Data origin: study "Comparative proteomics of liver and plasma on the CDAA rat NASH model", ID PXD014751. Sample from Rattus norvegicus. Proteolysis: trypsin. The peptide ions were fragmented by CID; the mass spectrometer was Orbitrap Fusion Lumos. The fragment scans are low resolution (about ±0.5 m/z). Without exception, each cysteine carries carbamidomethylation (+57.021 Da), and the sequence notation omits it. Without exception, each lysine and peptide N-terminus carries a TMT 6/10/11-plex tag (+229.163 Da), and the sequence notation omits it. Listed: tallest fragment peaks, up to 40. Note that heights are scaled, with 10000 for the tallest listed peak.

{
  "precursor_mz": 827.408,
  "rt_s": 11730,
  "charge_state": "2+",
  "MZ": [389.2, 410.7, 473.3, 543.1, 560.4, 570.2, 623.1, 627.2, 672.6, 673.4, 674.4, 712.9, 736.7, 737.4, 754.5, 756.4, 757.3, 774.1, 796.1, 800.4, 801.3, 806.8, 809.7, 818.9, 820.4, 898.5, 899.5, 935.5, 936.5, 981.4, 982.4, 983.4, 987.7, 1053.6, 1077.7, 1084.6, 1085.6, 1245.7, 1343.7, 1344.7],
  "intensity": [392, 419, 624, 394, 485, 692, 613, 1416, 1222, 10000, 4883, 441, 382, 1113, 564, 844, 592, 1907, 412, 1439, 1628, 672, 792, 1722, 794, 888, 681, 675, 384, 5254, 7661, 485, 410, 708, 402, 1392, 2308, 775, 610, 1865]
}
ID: TTQIPQWCVEY
P(correct): 99%
Modified residues: only the fixed ones
Chemical formula: C72[13C]4H113N16[15N]O22S
Monoisotopic mass: 1652.8071 Da
Explained intensity: 42%
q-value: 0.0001
Termini: one end was not made by the enzyme
Order not shown by the fragments: T1-Q3, P5-Q6, C8-V9, E10-Y11
Annotation: 560.4: b3, 570.2: y4, 673.4: b4, 674.4: b4+i, 756.4: y5, 898.5: b6, 981.4: y7, 1084.6: b7, 1343.7: b9